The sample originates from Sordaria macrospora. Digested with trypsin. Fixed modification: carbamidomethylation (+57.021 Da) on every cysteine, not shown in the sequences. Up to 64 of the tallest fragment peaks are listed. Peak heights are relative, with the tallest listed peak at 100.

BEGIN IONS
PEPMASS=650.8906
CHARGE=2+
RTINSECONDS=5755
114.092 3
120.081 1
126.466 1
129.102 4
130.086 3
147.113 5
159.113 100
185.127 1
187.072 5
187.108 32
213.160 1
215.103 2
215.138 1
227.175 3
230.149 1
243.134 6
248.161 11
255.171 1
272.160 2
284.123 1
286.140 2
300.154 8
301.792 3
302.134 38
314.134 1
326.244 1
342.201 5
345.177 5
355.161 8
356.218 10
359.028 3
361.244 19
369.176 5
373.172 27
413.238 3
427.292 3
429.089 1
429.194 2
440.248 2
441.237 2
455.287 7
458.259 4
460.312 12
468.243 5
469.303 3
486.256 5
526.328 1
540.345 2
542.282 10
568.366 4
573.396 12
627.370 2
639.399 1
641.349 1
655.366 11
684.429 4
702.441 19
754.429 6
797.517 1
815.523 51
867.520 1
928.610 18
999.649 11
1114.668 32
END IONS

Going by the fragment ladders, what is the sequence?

In neutral form, the 2+ precursor at m/z 650.8906 has a mass of 1299.767 Da.

Start at 19.018 (water plus a proton) and follow the y series from the C-terminus:
y1 147.113: +128.095 = K
y2 248.161: +101.048 = T
y3 361.244: +113.083 = L/I
y4 460.312: +99.068 = V
y5 573.396: +113.084 = L/I
y6 702.441: +129.045 = E
y7 815.523: +113.082 = L/I
y8 928.610: +113.087 = L/I
y9 999.649: +71.039 = A
y10 1114.668: +115.019 = D
The whole peptide (MH+) lies 186.11 above the last y ion, matching possibly S + V (order not shown)

b series, read from the N-terminus, beginning at a proton (1.007):
b2 187.108: +186.101 = possibly S + V (order not shown)
b3 302.134: +115.026 = D
b4 373.172: +71.038 = A
b5 486.256: +113.084 = L/I

These singly charged ions give only part of the sequence: <186.101>DALLELVLTK. I and L are not distinguished.

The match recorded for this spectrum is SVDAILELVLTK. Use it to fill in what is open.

186.101: SV, 186.100 by calculation
Peptide mass: 1299.765 Da (calculated).

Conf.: 0.99
Explained peaks:
- 147.113: y1
- 248.161: y2
- 361.244: y3
- 460.312: y4
- 573.396: y5
- 702.441: y6
- 815.523: y7
- 928.610: y8
- 999.649: y9
- 1114.668: y10
- 187.108: b2
- 302.134: b3
- 373.172: b4
- 486.256: b5
- 129.102: y1-H2O
- 130.086: y1-NH3
- 230.149: y2-H2O
- 684.429: y6-H2O
- 797.517: y7-H2O
- 284.123: b3-H2O
- 355.161: b4-H2O
- 468.243: b5-H2O
- 159.113: a2
- 345.177: a4
- 458.259: a5
- 185.127: int AI
- 187.072: int DA
- 213.160: int LV
- 215.103: int VD
- 215.138: int LT
- 227.175: int IL
- 243.134: int LE
- 286.140: int VDA
- 300.154: int DAI
- 326.244: int LVL
- 342.201: int ELV
- 356.218: int ILE
- 413.238: int DAIL
- 427.292: int LVLT
- 455.287: int LELV
- 469.303: int ILEL